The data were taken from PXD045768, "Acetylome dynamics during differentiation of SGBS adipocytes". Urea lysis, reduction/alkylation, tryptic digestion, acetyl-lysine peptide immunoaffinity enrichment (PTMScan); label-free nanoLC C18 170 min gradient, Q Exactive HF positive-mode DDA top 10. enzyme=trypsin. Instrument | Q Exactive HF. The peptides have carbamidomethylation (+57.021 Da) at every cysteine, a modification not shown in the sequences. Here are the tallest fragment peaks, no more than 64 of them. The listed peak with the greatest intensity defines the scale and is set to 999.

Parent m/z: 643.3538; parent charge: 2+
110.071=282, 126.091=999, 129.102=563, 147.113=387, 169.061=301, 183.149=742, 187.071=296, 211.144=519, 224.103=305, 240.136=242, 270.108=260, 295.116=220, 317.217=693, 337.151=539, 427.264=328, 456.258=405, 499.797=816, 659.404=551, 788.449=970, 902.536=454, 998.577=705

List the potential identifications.
EGTPLETIQK[+42.0106]K
Match confidence: 99%
Close rivals: n/a

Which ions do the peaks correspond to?
126.091 K(ac)-NH3 immonium | 129.102 y1-H2O | 147.113 y1 | 169.061 b2-H2O | 183.149 internal-PL-CO | 187.071 b2 | 211.144 internal-PL | 270.108 b3-H2O | 317.217 y2 | 427.264 y3-H2O | 499.797 y8++ | 659.404 y5 | 788.449 y6 | 998.577 y8

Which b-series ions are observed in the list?
b2.